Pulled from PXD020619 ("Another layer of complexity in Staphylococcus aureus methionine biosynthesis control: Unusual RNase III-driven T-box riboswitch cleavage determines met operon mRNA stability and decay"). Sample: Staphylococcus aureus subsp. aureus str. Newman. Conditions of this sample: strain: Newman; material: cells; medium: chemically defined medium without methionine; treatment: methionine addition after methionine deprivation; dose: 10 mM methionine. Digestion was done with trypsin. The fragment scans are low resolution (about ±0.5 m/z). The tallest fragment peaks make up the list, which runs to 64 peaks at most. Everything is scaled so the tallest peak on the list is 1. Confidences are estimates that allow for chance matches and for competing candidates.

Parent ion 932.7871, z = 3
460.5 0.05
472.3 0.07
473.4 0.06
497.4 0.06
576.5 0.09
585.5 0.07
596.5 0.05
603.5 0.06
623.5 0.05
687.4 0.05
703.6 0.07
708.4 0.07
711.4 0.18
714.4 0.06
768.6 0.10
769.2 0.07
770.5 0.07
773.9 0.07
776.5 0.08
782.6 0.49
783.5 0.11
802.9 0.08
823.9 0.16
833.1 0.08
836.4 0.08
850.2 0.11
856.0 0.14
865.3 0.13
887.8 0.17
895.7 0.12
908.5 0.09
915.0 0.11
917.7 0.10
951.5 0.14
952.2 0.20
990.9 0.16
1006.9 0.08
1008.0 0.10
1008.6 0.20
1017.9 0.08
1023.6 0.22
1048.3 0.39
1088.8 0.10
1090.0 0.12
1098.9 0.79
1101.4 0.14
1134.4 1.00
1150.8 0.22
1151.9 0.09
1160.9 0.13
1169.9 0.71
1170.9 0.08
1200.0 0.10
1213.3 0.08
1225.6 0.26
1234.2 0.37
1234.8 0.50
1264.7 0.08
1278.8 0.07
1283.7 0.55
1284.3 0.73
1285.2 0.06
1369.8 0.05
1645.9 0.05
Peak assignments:
m/z 497.4: y4
m/z 596.5: y5 +V
m/z 711.4: y6 +D
m/z 782.6: y7 +A
m/z 895.7: y8 +I
m/z 1023.6: y9 +Q
m/z 576.5: y10²⁺ +Q
m/z 1369.8: y12 +FA
m/z 768.6: y13²⁺ +R[Label:13C(6)15N(4)]
m/z 833.1: y14²⁺ +E
m/z 990.9: y17²⁺ +EDA
m/z 1048.3: y18²⁺ +D
m/z 1098.9: y19²⁺ +T
m/z 1134.4: y20²⁺ +A
m/z 1169.9: y21²⁺ +A
m/z 1234.2: y22²⁺ +E
m/z 1283.7: y23²⁺ +V
m/z 714.4: b13²⁺
m/z 1645.9: b15 +FA
m/z 887.8: b16²⁺ +Q
m/z 951.5: b17²⁺ +Q
m/z 1008.0: b18²⁺ +I
m/z 1101.4: b20²⁺ +AD
m/z 1150.8: b21²⁺ +V
m/z 1200.0: b22²⁺ +V
m/z 783.5: y7+i
Putative IDs:
  VMVEAATDEDAER[Label:13C(6)15N(4)]FAQQIADVVQDK[Label:13C(6)15N(2)] [almost certain, 99%]
Modified residues: a heavy SILAC label on R13 and a heavy SILAC label on K25 | Formula: C105[13C]12H188N26[15N]6O44S | Monoisotopic mass: 2795.3403 Da | Precursor mass error: -0.3 ppm | Matched intensity: 58% | Cleavages seen: 18 of 24 | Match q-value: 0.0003 | From protein: Phosphoglucosamine mutase (glmM, A6QJ02) | Location: 422-446